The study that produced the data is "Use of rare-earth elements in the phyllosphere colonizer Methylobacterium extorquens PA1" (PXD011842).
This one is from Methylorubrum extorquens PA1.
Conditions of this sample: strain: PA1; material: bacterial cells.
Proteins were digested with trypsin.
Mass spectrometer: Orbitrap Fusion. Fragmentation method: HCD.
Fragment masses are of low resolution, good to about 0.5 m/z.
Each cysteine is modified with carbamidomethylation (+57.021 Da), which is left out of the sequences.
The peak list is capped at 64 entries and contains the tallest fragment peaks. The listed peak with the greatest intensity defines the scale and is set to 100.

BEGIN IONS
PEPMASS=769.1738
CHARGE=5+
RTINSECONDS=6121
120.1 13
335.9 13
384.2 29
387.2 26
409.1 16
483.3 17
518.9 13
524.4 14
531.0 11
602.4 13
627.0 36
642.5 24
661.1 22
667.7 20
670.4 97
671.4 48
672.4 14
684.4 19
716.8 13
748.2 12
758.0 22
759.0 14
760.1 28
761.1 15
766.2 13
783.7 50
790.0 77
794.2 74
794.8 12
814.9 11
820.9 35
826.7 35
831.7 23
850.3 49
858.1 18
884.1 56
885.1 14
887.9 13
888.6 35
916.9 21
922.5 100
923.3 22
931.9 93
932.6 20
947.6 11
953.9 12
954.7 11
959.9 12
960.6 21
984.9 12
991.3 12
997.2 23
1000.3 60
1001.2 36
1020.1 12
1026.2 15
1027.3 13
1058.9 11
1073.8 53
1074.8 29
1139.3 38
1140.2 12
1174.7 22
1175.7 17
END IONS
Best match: VMRPGEPPTLDTAEAMFHSLFFDSERYDLSAVGR
Probability: 0.99
PTMs: none
Molecular formula: C170H257N45O53S2
Monoisotopic mass: 3840.8240 Da
Mass error: +2.2 ppm
Bonds covered: 16 of 33
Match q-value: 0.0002
Measured neutral mass: 3840.833 Da
Fragment assignments:
ion	m/z
imm F	120.1
b6++	335.9
b7++ or y4-H2O	384.2
b3	387.2
b9++	483.3
y9++	518.9
y6	602.4
y11++	627.0
b6	670.4
b6 M+1	671.4
b14++	748.2
y13++	758.0
b15++ or y20+++	783.7
y21+++	826.7
y14++	831.7
y22+++	850.3
y23+++	884.1
y15++	887.9
b17++ or y24+++	922.5
y25+++	959.9
y17++	1000.3
y18++	1073.8
y19++	1139.3
y20++	1174.7